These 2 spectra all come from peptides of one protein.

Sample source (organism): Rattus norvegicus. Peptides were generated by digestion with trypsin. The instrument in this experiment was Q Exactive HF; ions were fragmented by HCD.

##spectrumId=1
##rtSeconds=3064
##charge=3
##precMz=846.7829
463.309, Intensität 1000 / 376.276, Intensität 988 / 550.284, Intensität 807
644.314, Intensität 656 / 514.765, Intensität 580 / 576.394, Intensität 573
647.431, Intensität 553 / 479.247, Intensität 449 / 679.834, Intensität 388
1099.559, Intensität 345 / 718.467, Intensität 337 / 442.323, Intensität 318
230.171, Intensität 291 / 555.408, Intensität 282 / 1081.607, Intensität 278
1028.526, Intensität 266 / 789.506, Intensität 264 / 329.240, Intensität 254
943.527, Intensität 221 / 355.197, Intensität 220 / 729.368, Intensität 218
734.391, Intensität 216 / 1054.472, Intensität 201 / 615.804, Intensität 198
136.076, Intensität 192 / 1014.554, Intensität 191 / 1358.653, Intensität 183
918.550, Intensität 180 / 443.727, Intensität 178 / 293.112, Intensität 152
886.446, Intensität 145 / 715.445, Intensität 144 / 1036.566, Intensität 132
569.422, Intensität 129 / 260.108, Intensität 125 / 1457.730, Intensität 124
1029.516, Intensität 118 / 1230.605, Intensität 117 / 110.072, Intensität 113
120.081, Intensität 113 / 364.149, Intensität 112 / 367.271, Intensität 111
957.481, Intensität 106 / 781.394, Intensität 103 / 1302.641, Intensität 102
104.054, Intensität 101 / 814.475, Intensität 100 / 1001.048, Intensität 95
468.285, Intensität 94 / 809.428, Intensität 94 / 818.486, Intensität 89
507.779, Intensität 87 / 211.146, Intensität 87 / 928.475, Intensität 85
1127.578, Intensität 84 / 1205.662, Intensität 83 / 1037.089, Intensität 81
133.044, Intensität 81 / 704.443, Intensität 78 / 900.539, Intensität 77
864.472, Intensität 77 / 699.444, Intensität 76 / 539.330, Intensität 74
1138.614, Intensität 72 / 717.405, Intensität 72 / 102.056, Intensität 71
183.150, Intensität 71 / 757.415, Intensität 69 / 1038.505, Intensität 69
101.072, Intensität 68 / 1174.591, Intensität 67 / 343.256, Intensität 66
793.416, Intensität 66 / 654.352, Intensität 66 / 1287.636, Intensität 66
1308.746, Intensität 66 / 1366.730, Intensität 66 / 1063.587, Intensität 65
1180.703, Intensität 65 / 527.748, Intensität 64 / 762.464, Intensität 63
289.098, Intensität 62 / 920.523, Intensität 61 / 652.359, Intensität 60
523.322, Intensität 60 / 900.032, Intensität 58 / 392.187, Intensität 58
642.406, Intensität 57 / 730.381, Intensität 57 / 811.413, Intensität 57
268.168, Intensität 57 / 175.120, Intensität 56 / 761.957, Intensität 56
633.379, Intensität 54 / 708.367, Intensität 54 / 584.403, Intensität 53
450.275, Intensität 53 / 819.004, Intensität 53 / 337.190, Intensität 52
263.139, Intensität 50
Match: [+229.1629]-NINADEAAAMGAVYQ[+0.9840]AAALSK[+229.1629] (near certain, 98%)
Peaks accounted for:
463.309	y_2
376.276	y_1
576.394	y_3
647.431	y_4
1099.559	b_9
718.467	y_5
230.171	whole tag
1081.607	y_8
1028.526	b_8
789.506	y_6
136.076	imm Y
1358.653	b_12
918.550	y_7
886.446	b_6
260.108	int(AMG)
1457.730	b_13
1230.605	b_10
364.149	int(YQ[+0.9840]A)
957.481	b_7
104.054	imm M
900.539	y_7-H2O
102.056	imm E
757.415	b_5
1287.636	b_11
1308.746	y_11
1063.587	y_8-H2O

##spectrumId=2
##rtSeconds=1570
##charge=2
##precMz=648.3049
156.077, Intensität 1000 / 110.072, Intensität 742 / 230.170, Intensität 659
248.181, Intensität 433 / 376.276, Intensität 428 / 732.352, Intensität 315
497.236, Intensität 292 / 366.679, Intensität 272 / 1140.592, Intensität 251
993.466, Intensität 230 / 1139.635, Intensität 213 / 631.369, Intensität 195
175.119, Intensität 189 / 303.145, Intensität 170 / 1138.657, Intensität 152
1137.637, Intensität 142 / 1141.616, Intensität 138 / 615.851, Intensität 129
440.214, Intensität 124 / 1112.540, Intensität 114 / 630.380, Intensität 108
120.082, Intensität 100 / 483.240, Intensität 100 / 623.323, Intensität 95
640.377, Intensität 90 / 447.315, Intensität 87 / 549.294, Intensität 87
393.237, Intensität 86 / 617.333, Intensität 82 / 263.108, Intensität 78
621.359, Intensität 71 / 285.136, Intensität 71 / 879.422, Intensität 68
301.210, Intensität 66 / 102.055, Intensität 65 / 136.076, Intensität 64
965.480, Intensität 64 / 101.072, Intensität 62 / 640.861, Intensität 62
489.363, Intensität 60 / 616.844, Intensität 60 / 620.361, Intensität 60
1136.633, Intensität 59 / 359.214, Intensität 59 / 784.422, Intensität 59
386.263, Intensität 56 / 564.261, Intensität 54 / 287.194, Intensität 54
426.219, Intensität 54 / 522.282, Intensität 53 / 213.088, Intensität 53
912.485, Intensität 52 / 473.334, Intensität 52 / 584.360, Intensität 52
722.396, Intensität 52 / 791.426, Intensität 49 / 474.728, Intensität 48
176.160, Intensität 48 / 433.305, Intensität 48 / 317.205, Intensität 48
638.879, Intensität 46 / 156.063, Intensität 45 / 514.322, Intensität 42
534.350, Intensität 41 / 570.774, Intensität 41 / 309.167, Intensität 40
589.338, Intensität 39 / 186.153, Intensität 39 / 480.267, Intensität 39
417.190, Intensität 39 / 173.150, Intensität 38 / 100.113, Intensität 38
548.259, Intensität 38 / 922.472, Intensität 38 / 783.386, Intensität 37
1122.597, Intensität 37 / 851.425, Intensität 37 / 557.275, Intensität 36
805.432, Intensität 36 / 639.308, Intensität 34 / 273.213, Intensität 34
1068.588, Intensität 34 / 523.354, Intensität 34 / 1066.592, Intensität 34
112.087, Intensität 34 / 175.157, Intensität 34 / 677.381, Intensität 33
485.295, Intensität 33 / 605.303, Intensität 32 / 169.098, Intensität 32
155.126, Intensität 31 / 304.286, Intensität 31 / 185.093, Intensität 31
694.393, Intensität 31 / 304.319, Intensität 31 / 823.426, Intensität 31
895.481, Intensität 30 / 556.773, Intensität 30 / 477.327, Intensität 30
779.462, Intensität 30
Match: [+229.1629]-YSHDFNFH (near certain, 99%)
Peaks accounted for:
156.077	y_1
110.072	imm H
230.170	whole tag
732.352	b_4
497.236	b_6²⁺
366.679	b_4²⁺
993.466	b_6
303.145	y_2
440.214	b_5²⁺
120.082	imm F
393.237	b_1
617.333	b_3
285.136	y_2-H2O
879.422	b_5
136.076	imm Y
564.261	y_4
570.774	b_7²⁺
589.338	a_3
480.267	b_2
417.190	y_3
851.425	a_5
639.308	precursor-H2O²⁺

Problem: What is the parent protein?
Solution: Hypoxia up-regulated protein 1 (Hyou1, Q63617).

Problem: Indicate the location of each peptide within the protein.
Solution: NINADEAAAMGAVYQAAALSK (408-428), YSHDFNFH (487-494).

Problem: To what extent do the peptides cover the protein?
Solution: 29 of 999 residues, which is 3%.